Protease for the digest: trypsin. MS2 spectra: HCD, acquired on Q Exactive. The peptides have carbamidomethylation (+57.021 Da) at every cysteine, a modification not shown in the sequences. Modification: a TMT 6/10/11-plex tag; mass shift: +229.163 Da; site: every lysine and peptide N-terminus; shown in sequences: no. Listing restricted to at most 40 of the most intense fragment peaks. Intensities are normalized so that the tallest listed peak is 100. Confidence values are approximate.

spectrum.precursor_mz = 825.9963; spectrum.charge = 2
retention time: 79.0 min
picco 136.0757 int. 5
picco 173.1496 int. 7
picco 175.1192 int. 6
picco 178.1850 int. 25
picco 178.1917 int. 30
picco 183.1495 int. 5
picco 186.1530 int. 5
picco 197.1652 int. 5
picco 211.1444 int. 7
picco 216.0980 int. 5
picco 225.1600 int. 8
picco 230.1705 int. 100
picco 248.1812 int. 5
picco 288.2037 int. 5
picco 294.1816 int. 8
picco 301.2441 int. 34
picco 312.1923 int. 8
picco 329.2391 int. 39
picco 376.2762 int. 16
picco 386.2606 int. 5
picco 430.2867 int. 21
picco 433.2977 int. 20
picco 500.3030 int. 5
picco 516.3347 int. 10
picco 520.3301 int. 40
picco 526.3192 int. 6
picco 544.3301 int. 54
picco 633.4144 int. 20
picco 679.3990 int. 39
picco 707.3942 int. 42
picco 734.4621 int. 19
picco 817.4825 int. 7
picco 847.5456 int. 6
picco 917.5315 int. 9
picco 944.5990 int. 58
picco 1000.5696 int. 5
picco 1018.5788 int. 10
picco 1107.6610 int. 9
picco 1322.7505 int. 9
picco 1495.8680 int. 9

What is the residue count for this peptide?
Residue count: 11.

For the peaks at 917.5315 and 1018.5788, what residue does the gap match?
Here the gap is 101.0473, a match for threonine (T) with its residue mass of 101.0477.

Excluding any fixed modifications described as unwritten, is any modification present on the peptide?
No reportable modification.

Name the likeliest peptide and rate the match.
{"VTNYPLTISGK": "near certain"}

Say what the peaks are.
{"immonium Y": 136.0757, "int PL-CO": 183.1495, "int PL": 211.1444, "int TN": 216.0980, "intact tag": 230.1705, "int PLT-H2O": 294.1816, "a1": 301.2441, "int PLT": 312.1923, "b1": 329.2391, "y1": 376.2762, "b2": 430.2867, "y2": 433.2977, "a3": 516.3347, "y3": 520.3301, "b3-H2O": 526.3192, "b3": 544.3301, "y4": 633.4144, "a4": 679.3990, "b4": 707.3942, "y5": 734.4621, "p-NH3++": 817.4825, "y6": 847.5456, "b6": 917.5315, "y7": 944.5990, "b7-H2O": 1000.5696, "b7": 1018.5788, "y8": 1107.6610, "y10": 1322.7505}

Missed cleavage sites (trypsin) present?
Missed cleavages: none.

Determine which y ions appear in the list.
y1, y2, y3, y4, y5, y6, y7, y8 and y10.